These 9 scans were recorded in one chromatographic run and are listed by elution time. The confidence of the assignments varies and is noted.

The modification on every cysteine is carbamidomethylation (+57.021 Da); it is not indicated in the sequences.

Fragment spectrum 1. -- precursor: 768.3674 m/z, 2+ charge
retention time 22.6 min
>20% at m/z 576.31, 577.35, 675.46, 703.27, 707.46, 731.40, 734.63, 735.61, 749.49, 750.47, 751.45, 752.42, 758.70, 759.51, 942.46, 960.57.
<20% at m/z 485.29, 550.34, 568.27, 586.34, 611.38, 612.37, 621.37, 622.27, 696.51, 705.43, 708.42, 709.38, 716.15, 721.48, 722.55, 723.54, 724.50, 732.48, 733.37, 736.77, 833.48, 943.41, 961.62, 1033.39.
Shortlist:
  EASQSAESAVPASSSK, 0.80
  something unlisted, 0.20
Neutral mass: 1534.720 Da
Peak annotations:
485.29 b5-H2O
576.31 y6
577.35 y6 iso1
675.46 y7
703.27 b7
833.48 y9
942.46 b10-H2O
960.57 b10
961.62 b10 iso1
1033.39 y11

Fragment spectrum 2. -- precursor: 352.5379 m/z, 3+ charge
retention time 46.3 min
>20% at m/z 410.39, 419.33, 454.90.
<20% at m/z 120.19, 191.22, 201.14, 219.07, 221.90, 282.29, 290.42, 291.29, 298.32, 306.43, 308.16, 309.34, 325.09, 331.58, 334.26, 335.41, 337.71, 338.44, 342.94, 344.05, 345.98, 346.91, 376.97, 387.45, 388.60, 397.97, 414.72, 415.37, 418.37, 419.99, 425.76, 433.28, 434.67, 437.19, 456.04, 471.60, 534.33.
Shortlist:
  FAELAHLVR, 0.80
  something unlisted, 0.20
Neutral mass: 1054.592 Da
Peak annotations:
120.19 immonium F
191.22 a2
201.14 b2-H2O
219.07 b2
335.41 b6++
410.39 y7-H2O++
419.33 y7++
454.90 y8++

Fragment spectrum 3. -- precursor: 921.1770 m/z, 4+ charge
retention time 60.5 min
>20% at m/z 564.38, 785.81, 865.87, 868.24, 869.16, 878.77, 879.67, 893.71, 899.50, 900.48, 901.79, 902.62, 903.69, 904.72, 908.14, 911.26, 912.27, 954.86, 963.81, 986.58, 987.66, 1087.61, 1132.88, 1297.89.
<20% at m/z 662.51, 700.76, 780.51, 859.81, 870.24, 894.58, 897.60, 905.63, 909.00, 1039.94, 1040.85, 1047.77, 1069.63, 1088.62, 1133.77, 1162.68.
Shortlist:
  RPYTGNPQYTYNNWSPPVQSNETSN(deam)GYFLER with an M+1 precursor, 0.35
  something unlisted, 0.65
Neutral mass: 3680.679 Da (M+1 peak)
Peak annotations:
564.38 y4
878.77 b14++
899.50 y7
900.48 y7 iso1
963.81 y17++
986.58 y8
987.66 y8 iso1
1047.77 y18-H2O++
1069.63 y9-H2O
1087.61 y9
1088.62 y9 iso1
1132.88 b19++
1297.89 b22++

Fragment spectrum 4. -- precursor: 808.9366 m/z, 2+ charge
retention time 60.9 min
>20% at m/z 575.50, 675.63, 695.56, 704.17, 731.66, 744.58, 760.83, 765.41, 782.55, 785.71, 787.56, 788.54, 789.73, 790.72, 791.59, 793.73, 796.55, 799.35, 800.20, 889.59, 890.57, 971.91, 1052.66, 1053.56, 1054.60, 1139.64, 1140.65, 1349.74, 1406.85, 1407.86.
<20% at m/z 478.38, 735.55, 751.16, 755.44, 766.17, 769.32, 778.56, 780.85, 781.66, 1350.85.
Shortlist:
  PIGPLSYTGGVSELAR, 0.99
Precursor error: +1.0 ppm | Matched intensity: 51% | Protein's organism: Mus musculus | Neutral mass: 1615.859 Da | Peptide ends: one end was not made by the enzyme | Stretches of unproven order: P4-L5, G10-V11, S12-R16
Peak annotations:
478.38 b5
575.50 y5
675.63 y13++
704.17 y14++
731.66 y7
760.83 y15++
788.54 y8
889.59 y9
890.57 y9 iso1
1052.66 y10
1053.56 y10 iso1
1139.64 y11
1140.65 y11 iso1
1349.74 y13
1350.85 y13 iso1
1406.85 y14
1407.86 y14 iso1

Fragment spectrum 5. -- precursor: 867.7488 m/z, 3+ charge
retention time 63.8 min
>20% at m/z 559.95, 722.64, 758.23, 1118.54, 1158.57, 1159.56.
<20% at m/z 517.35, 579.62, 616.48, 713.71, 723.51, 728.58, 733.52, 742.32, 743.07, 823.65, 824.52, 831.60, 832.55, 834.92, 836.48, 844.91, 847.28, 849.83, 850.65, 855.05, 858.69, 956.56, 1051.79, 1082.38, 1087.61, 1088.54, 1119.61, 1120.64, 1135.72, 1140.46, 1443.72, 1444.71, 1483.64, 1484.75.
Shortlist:
  EYYKN(deam)GTVMAPDLPEM(ox)LDLAGTR, 0.75
  something unlisted, 0.25
Neutral mass: 2600.225 Da
Peak annotations:
517.35 y5
559.95 y10++
616.48 y11++
722.64 y13++
733.52 b13-H2O++
742.32 b13++
758.23 y14++
823.65 y15++
956.56 b8
1087.61 b9
1088.54 b9 iso1
1118.54 y10
1119.61 y10 iso1
1140.46 b10-H2O
1158.57 b10
1159.56 b10 iso1
1443.72 y13
1444.71 y13 iso1
1483.64 b13
1484.75 b13 iso1

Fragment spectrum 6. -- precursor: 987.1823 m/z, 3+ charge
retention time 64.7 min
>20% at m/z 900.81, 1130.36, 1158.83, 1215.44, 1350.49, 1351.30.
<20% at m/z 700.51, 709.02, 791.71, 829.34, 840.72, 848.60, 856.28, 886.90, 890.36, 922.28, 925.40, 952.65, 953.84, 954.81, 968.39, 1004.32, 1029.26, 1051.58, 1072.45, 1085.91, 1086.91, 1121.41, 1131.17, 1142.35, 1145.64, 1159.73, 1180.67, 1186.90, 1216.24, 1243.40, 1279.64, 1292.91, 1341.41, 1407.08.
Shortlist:
  VSDDILGSSDRPGSGVHVEVHDLLVDIK with an M+1 precursor, 0.99
Matched intensity: 73% | Protein's organism: Mus musculus | Neutral mass: 2958.525 Da (M+1 peak) | Stretches of unproven order: V1-I5, G7-S8, S9-R11, P12-V16
Peak annotations:
700.51 y6
709.02 y12++
840.72 b17++
890.36 b18++
900.81 b26+++
952.65 y8
953.84 y8 iso1
954.81 b19++
1004.32 b20++
1051.58 y9
1072.45 b21++
1086.91 y20++
1130.36 y21++ or b22++
1145.64 b11
1158.83 y22++
1180.67 y10
1186.90 b23++
1215.44 y23++
1243.40 b24++
1279.64 y11
1292.91 b25++
1341.41 b26-H2O++
1350.49 b26++
1407.08 b27++

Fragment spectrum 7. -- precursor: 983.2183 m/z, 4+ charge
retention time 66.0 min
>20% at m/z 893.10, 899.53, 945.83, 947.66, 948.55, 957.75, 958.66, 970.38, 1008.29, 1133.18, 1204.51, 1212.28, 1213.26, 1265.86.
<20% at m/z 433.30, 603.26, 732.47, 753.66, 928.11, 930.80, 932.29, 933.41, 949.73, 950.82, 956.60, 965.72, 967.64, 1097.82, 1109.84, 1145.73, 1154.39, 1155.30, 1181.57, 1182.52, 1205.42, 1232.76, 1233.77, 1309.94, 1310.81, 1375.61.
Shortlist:
  SPPNAGYLVM(ox)VSHGASAEEPPSLDPVQSFSQEAVNSGR with an M+2 precursor, 0.70
  SPPNAGYLVM(ox)VSHGASAEEPPSLDPVQSFSQ(deam)EAVNSGR with an M+1 precursor, 0.10
  SPPNAGYLVM(ox)VSHGASAEEPPSLDPVQ(deam)SFSQEAVNSGR with an M+1 precursor, 0.05
Protein's organism: Mus musculus | Neutral mass: 3928.844 Da (M+2 peak)
Peak annotations (first sequence):
433.30 y4
603.26 y6
732.47 y7
753.66 y14++
893.10 b18++
899.53 b9
947.66 y9
948.55 b19-H2O++
957.75 b19++
1008.29 y19++
1145.73 b11 or b23-H2O++
1181.57 y11
1182.52 y11 iso1
1212.28 b24++
1232.76 b12

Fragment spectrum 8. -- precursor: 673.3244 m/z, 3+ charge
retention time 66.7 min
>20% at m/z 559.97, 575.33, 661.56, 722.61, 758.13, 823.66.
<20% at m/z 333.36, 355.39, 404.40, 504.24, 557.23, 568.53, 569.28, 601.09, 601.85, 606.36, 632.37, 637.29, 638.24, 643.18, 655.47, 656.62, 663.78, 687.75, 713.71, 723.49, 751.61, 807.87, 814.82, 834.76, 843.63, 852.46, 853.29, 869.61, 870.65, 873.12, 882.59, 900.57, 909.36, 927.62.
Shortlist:
  N(deam)GTVMAPDLPEM(ox)LDLAGTR, 0.85
  something unlisted, 0.15
Precursor error: +0.9 ppm | Matched intensity: 59% | Protein's organism: Mus musculus | Neutral mass: 2016.951 Da | Stretches of unproven order: N1-T3, P7-L9, P10-L13, G17-R19
Peak annotations:
333.36 y3
404.40 y4
559.97 y10++
575.33 b6
632.37 y6
655.47 b7-NH3
722.61 y13++
751.61 b14++
758.13 y14++
823.66 y15++
843.63 b16++
873.12 y16++
900.57 b9

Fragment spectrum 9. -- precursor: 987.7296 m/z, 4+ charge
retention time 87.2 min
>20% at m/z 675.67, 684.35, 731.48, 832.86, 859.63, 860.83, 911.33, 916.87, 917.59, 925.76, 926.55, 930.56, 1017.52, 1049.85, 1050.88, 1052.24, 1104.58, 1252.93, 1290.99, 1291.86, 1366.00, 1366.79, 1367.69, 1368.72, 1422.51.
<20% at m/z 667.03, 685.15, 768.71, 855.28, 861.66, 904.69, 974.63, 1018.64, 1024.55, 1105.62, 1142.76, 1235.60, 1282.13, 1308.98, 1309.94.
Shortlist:
  TESIEEHATPNSAPAQWPGVSSLINLLSSAQDEDQPK with an M+1 precursor, 0.45
  TESIEEHATPN(deam)SAPAQWPGVSSLINLLSSAQDEDQPK, 0.20
  TESIEEHATPNSAPAQ(deam)WPGVSSLINLLSSAQDEDQPK, 0.15
  TESIEEHATPNSAPAQWPGVSSLIN(deam)LLSSAQDEDQPK, 0.10
Protein's organism: Mus musculus | Neutral mass: 3946.889 Da (M+1 peak)
Peak annotations (first sequence):
684.35 b13++
731.48 y6
768.71 b15++
832.86 b16++
859.63 y7
925.76 b17++
930.56 y8
1017.52 y9
1018.64 y9 iso1
1049.85 y20++
1052.24 b20++
1104.58 y10
1105.62 y10 iso1
1142.76 y21++
1290.99 y24++
1366.00 b26++
1367.69 b13
1368.72 b13 iso1
1422.51 b27++

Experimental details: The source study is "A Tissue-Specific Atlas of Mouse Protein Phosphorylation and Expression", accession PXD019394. Sample source (organism): Mus musculus. Experimental condition: run type: fraction series; material: brain; extract: whole proteome, in-gel tryptic digest; fraction: 2. Digestion was done with trypsin. Instrument: LTQ Orbitrap; fragmentation: CID. The fragment scans are low resolution (about ±0.5 m/z).